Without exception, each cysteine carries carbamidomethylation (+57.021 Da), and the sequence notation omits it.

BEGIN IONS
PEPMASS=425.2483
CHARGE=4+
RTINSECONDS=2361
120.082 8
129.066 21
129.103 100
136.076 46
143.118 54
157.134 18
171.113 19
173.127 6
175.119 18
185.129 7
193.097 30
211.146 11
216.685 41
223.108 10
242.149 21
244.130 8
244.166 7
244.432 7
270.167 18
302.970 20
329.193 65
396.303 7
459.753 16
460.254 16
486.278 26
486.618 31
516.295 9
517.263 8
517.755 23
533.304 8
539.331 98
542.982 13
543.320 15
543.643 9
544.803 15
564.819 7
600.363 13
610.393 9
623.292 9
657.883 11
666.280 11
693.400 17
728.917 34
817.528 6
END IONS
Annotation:
  175.12 y1+ +R
  329.19 y3+ +PG
  539.33 y5+ +PL
  270.17 y5++
  600.36 y10++
  657.88 y11++ +D
  693.40 y12++ +A
  728.92 y13++ +A
  486.28 y13+++
  542.98 y15+++ +GL
  129.07 b2+ +AG
  242.15 b3+ +L
  533.30 internal-KKEF
  120.08 immonium F
  543.32 y15+++ isotope
Plausible peptides:
* AGLAADKKEFKPLPGR [0.99]
Elemental formula: C77H128N22O21
Theoretical neutral mass: 1696.9624 Da
Mass error: +1.0 ppm
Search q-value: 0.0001
Organism: Homo sapiens
Order not fixed by the main ion series: K7-K11, P12-L13, P14-G15

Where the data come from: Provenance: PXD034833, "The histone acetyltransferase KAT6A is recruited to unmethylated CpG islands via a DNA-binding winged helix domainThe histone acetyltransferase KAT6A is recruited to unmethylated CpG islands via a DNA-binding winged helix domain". Sample origin: Homo sapiens. Affinity purification–mass spectrometry to identify interaction partners of the histone acetyltransferase KAT6A. FLAG-HA-tagged wild-type KAT6A, a winged helix WH1 KQ-AA DNA-binding mutant and a FLAG-HA-GFP control were stably expressed in HEK293 cells and immunoprecipitated, in biological triplicates. Sample details: strain: HEK293; material: cells; extract: FLAG immunoprecipitation. Digest: trypsin. Acquired on Q Exactive HF with HCD.